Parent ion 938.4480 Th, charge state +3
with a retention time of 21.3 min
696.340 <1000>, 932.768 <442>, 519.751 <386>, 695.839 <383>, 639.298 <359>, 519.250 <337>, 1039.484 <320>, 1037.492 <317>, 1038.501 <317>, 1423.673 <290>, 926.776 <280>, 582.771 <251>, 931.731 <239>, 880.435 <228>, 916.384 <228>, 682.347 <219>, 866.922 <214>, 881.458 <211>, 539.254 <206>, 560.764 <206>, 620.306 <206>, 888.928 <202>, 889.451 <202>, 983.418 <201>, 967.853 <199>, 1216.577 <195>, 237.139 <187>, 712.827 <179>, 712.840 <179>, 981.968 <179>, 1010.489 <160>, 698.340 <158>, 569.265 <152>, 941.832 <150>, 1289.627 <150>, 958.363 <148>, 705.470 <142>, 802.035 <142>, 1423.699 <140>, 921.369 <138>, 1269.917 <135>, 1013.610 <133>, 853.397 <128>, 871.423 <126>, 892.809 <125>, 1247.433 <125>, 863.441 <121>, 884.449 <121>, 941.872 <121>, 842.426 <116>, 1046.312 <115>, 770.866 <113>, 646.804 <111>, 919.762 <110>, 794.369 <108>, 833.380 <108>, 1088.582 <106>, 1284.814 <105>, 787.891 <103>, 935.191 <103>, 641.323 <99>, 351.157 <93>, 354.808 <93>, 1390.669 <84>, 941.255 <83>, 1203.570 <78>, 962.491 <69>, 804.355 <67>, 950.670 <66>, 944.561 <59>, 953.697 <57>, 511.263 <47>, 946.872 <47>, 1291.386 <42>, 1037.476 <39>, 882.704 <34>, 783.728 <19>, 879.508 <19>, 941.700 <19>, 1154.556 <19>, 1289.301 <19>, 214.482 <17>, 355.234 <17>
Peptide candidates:
1) VHFTATHPANSNIPSTTPSPDSELHR - good
Formula: C121H185N37O41; Mass error: -10.9 ppm; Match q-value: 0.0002
Peak labels: 237.139 (b2), 519.250 (y9^2+), 519.751 (y9^2+ 13C), 560.764 (y10-18^2+), 620.306 (y11^2+), 639.298 (b12^2+), 641.323 (y5), 695.839 (b13^2+), 787.891 (b15^2+), 853.397 (y7), 880.435 (b17-17^2+), 888.928 (b17^2+), 932.768 (precursor-17^3+), 962.491 (b9), 1010.489 (y19^2+), 1037.492 (y9), 1038.501 (y9 13C), 1390.669 (b13), 1423.673 (y13)

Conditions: Sample details: organism: Macaca fascicularis; material: sperm. The digest was prepared with trypsin. Source instrument: timsTOF Pro.